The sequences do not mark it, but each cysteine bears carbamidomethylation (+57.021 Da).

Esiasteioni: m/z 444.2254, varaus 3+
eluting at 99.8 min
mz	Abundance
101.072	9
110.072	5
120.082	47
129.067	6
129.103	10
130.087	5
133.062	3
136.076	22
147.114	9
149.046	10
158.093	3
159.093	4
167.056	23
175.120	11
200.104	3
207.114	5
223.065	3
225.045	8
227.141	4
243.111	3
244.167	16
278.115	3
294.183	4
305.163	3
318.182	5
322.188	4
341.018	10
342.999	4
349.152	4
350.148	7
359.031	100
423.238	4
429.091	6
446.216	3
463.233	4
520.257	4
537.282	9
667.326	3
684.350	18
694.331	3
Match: GAAYNAVFNTFR - 99%
Modified residues: none
Error: +5.8 ppm
Share of listed intensity explained: 38%
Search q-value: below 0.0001
Taxon: Candida albicans
Matched peaks: 120.082 (F immonium), 136.076 (Y immonium), 684.350 (y5), 175.120 (y1), 101.072 (a2), 537.282 (y4), 129.067 (b2), 318.182 (int(AVF)), 349.152 (int(AYN)), 423.238 (y3), 520.257 (y4-NH3), 322.188 (y2), 158.093 (y1-NH3), 200.104 (b3), 305.163 (y2-NH3), 667.326 (y5-NH3)

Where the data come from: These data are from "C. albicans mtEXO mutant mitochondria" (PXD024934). The sample derives from Candida albicans. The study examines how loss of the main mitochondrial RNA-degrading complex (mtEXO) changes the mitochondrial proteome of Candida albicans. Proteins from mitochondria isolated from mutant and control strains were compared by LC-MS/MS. Conditions of this sample: material: isolated mitochondria; extract: FASP trypsin digest. Peptides were generated by digestion with trypsin. Setup: LTQ Orbitrap Elite, HCD.